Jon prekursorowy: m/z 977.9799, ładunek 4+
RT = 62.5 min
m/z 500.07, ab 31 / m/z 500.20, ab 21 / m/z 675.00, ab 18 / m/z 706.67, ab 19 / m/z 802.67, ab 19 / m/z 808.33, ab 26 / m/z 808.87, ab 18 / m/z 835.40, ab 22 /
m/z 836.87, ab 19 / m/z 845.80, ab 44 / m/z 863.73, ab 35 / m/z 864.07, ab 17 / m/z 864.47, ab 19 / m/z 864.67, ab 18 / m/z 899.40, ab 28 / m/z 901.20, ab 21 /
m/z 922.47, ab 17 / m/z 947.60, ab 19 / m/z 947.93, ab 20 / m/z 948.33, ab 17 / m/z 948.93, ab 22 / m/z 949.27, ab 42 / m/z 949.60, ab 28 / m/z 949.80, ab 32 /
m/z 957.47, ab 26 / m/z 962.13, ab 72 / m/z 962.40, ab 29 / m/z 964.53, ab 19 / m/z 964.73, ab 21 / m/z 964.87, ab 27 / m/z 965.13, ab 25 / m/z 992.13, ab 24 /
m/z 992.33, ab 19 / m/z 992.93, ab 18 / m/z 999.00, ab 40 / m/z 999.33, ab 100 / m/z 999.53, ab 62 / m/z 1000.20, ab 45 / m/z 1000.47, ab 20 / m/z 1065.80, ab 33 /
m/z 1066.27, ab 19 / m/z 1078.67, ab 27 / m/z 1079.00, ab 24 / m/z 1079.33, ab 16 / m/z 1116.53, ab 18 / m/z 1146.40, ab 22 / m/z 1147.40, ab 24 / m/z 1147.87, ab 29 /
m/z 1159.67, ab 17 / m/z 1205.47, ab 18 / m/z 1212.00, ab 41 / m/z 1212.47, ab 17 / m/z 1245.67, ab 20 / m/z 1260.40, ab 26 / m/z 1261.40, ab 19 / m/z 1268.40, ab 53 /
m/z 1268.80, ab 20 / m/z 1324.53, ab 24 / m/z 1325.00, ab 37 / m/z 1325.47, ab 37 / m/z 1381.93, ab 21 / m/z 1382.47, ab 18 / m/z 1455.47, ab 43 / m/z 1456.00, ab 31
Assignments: 675.00 = y5, 999.33 = y8 +PNL, 500.07 = y8^2, 1146.40 = y9 +M[Oxidation], 1260.40 = y10 +N, 808.33 = y13^2 +EIL, 999.00 = y16^2 +AFY, 706.67 = b7^2, 835.40 = b9^2 +EQ, 899.40 = b10^2 +Q, 992.33 = b12^2 +N[Deamidated]A, 1065.80 = b13^2 +F, 1147.87 = b14^2 +Y, 1212.00 = b15^2 +E, 1268.40 = b16^2 +I, 1325.47 = b17^2 +L, 1381.93 = b18^2 +N, 1455.47 = b19^2 +M[Oxidation], 962.40 = b6-H2O, 1261.40 = y10 isotope
Best candidate: [TMTpro]-ADNNFNK[TMTpro]EQQN[Deamidated]AFYEILNM[Oxidation]PNLNEEQR
Estimated confidence: likely
Close rivals: [TMTpro]-ADNNFNK[TMTpro]EQQ[Deamidated]NAFYEILNM[Oxidation]PNLNEEQR (long shot); [TMTpro]-ADNNFNK[TMTpro]EQQNAFYEILN[Deamidated]M[Oxidation]PNLNEEQR (long shot)
Organism: Staphylococcus aureus

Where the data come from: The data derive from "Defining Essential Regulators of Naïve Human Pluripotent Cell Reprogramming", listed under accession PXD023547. Organism(s): Homo sapiens. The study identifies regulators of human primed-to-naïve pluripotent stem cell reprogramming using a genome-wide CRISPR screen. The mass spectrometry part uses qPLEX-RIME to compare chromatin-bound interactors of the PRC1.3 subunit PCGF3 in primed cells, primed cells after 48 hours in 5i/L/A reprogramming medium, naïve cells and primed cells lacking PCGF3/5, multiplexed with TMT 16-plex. Dual cross-linking (DSG, formaldehyde), feeder depletion, nuclear chromatin sonication, anti-PCGF3+5 immunoprecipitation, on-bead trypsin digestion, TMT 16-plex labelling (qPLEX-RIME), Orbitrap Fusion Lumos LC-MS/MS; processed in Proteome Discoverer. The digestion used trypsin. Instrument: Orbitrap Fusion Lumos (fragmentation by CID). Fragments were measured at unit resolution, so match them within 0.5 m/z.